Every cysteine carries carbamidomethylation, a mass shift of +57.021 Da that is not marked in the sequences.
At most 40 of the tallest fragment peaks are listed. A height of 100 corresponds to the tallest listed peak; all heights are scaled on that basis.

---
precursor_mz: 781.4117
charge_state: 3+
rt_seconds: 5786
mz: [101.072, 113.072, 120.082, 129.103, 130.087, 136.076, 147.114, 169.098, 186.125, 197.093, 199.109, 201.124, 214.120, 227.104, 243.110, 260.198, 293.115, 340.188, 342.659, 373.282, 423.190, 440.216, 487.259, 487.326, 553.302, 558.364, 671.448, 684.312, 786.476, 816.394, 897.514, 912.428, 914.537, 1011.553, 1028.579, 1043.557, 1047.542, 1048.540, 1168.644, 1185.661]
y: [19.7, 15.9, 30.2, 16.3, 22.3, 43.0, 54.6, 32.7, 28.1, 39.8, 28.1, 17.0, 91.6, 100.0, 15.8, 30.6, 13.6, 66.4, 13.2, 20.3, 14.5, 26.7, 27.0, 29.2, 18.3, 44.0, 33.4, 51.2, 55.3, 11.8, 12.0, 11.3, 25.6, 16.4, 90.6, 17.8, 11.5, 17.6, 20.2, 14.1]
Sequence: VNPEIFTNNQR[Deamidated]NQDLANLIK
Match confidence: 99%
Modifications: citrullination on R11
Chemical formula: C101H164N30O34
Theoretical neutral mass: 2341.2026 Da
Mass error: +4.5 ppm
Share of listed intensity explained: 79%
Peak assignments:
101.072  imm Q
120.082  imm F
129.103  y1-H2O
130.087  y1-NH3
147.114  y1
186.125  a2
197.093  b2-NH3
199.109  PE-CO internal
214.120  b2
227.104  PE internal
243.110  NQ internal
260.198  y2
340.188  PEI internal
373.282  y3
423.190  b4-NH3
440.216  b4
487.259  PEIF internal
487.326  y4
553.302  b5
558.364  y5
671.448  y6
786.476  y7
897.514  y8-NH3
914.537  y8
1011.553  y9-NH3
1028.579  y9
1168.644  y10-NH3
1185.661  y10

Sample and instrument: Species sampled: Homo sapiens. The sample: material: saliva; clinical group: healthy. The peptides come from proteins digested with trypsin. The fragmentation method was HCD.